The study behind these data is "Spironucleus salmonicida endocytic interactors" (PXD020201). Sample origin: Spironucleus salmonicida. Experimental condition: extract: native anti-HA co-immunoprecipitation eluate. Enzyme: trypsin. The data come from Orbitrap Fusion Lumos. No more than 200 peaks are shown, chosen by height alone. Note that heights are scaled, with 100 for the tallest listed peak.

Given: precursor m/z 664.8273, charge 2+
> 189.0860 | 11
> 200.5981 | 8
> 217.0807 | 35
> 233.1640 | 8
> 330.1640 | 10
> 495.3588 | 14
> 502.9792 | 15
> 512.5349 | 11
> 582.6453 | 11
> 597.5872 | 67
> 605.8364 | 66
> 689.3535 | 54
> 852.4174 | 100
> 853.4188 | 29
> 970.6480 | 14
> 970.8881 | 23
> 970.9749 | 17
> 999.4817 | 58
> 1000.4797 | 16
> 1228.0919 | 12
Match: SELFYSQVAER
Conf.: 0.90
Could also be: none found
Mods: none; Calculated mass: 1327.6408 Da; Share of listed intensity explained: 54%; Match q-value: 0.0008; Order not shown by the fragments: S1-E2, S6-R11
Ions assigned:
a2+: 189.0860
b2+: 217.0807
b3+: 330.1640
y6+: 689.3535
y7+: 852.4174
y7+ M+1: 853.4188
y8+: 999.4817
y8+ M+1: 1000.4797